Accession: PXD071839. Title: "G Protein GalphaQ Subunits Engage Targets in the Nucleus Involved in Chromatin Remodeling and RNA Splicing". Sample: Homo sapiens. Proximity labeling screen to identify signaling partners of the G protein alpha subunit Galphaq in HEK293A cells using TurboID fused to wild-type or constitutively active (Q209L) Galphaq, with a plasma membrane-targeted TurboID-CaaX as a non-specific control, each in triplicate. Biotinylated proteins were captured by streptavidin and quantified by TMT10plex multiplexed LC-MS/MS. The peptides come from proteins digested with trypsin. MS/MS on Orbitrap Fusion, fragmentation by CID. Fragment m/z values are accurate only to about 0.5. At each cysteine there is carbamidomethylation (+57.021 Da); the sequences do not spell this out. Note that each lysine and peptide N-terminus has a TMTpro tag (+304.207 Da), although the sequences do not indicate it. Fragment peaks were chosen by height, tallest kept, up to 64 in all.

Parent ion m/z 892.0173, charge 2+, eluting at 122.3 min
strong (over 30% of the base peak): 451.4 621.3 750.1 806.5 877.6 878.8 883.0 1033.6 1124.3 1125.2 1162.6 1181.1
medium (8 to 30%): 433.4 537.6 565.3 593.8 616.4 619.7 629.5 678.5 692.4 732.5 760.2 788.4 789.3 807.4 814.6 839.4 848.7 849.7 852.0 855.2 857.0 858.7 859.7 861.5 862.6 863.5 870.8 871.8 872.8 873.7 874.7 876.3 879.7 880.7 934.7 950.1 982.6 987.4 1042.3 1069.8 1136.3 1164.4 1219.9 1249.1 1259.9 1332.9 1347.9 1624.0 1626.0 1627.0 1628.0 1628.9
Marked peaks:
1162.6,b7
883.0,precursor-H2O^2
621.3,y3
806.5,b4
451.4,y1
1033.6,b6
934.7,b5
1332.9,b9
849.7,y5
433.4,y1-H2O
807.4,b4+i
678.5,b3
565.3,b2
788.4,b4-H2O
1347.9,y9
732.5,y4-H2O
Candidate: MELQQVEGLK
ID confidence: 0.99
Mods: only the fixed ones; Formula: C66[13C]14H137N15[15N]4O23S; Theoretical neutral mass: 1782.0207 Da; Mass error: -0.3 ppm; Bonds covered: 8 of 9; Taxon: Homo sapiens; Order not shown by the fragments: G8-L9